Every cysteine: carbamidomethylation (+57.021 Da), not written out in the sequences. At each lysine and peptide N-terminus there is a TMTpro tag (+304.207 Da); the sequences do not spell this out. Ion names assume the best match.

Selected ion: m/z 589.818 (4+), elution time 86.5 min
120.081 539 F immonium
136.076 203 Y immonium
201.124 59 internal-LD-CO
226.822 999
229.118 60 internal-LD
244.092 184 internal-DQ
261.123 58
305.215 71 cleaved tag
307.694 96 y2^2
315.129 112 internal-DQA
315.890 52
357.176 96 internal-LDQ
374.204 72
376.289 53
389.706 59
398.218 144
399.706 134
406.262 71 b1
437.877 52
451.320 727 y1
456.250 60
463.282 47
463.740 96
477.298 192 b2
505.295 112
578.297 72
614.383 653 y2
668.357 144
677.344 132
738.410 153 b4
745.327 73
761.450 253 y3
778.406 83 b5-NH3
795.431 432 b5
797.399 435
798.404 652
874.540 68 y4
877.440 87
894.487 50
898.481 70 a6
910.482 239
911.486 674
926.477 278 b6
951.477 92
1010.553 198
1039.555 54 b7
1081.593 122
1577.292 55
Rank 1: TANFGMLDQAEIFYK
ID confidence: 0.99
PTMs: only the fixed ones
Intensity explained: 47%
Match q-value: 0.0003
Precursor neutral mass: 2355.243 Da

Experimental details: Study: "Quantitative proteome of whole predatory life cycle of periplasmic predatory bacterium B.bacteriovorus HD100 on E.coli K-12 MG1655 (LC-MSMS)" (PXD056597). Material from Bdellovibrio bacteriovorus HD100 was analysed. Recorded for this sample: strain: HD100 and K-12 MG1655; material: cell pellet; genotype: wild type; medium: Ca/HEPES buffer. Digestion protease: trypsin. Mass spectrometer used: Orbitrap Fusion Lumos.